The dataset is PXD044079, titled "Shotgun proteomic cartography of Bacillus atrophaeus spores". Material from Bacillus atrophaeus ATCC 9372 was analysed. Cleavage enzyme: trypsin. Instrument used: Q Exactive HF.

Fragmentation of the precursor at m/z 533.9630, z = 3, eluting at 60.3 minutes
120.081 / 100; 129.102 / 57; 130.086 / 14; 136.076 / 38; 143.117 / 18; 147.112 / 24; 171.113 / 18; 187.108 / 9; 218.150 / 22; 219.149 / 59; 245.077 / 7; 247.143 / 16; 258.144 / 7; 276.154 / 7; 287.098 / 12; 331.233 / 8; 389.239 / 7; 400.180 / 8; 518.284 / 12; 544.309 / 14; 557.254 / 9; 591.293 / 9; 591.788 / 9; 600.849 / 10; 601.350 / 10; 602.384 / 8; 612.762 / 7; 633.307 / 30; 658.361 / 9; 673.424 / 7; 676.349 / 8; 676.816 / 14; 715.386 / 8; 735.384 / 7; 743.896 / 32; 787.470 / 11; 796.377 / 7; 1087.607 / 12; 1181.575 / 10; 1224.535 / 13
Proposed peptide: LGNDIGDKNASALIAK
Confidence: very strong, 99%
Alternatives: -
From protein: DUF1002 domain-containing protein (BATR1942_09960, A0ABN3ZA12); Residues: 175-190; Species: Bacillus atrophaeus; Observed mass: 1598.867 Da; Residues the ladder does not order: G6-K8, S11-L13
Identified fragments:
129.102	y1-H2O
130.086	y1-NH3
143.117	a2
147.112	y1
171.113	b2
218.150	y2
287.098	GND internal
331.233	y3
400.180	b4
544.309	y11²⁺
600.849	y12²⁺
601.350	y12²⁺ isotope
602.384	y6
658.361	y13²⁺
673.424	y7
715.386	y14²⁺
735.384	y15-NH3²⁺
743.896	y15²⁺
787.470	y8
796.377	b8-NH3
1087.607	y11